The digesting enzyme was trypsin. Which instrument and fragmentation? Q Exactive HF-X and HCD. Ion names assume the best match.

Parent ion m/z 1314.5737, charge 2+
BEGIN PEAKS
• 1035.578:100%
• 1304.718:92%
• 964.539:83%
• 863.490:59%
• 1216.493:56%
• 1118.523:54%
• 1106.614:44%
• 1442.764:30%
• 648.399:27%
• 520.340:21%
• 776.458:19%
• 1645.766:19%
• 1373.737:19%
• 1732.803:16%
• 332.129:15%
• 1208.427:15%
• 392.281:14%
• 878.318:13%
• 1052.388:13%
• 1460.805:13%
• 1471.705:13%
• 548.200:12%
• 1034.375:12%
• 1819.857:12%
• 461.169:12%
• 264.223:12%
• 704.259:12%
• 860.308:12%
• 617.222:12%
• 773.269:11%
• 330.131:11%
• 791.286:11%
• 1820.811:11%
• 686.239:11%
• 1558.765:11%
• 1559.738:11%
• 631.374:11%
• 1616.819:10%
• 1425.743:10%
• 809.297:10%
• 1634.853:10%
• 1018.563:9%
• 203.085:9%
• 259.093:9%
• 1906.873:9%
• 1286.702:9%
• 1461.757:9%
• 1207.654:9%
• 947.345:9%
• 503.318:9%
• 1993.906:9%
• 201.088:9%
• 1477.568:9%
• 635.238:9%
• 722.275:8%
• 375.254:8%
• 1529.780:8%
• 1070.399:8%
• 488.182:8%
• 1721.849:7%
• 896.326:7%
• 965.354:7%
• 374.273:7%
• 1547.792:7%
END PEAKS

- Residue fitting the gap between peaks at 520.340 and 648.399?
  The residue matching the gap of 128.059 is glutamine (Q), residue mass 128.059.

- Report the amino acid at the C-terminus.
  That is lysine (K).

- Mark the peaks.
  264.223,y2 +LK[Label:2H(4)]
392.281,y3 +Q
520.340,y4 +Q
648.399,y5 +Q
776.458,y6 +Q
863.490,y7 +S
964.539,y8 +T
1035.578,y9 +A
1106.614,y10 +A
1207.654,y11 +T
1304.718,y12 +P
1471.705,y13 +S[Phospho]
1558.765,y14 +S
1645.766,y15 +S
1732.803,y16 +S
1819.857,y17 +S
1906.873,y18 +S
1993.906,y19 +S
203.085,b2 +MA
332.129,b3 +E
461.169,b4 +E
548.200,b5 +S
635.238,b6 +S
722.275,b7 +S
809.297,b8 +S
896.326,b9 +S
1070.399,b11 +SS
374.273,y3-H2O
375.254,y3-NH3
503.318,y4-NH3
631.374,y5-NH3
1018.563,y9-NH3
1286.702,y12-H2O
1373.737,y13-H3PO4
1547.792,y15-H3PO4
1634.853,y16-H3PO4
1721.849,y17-H3PO4
617.222,b6-H2O
704.259,b7-H2O
791.286,b8-H2O
878.318,b9-H2O
965.354,b10-H2O
1052.388,b11-H2O
201.088,internal AE
259.093,internal EE
330.131,internal AEE

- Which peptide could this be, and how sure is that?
  1. MAEESSSSSSSSS[Phospho]PTAATSQQQQLK[Label:2H(4)] - very strong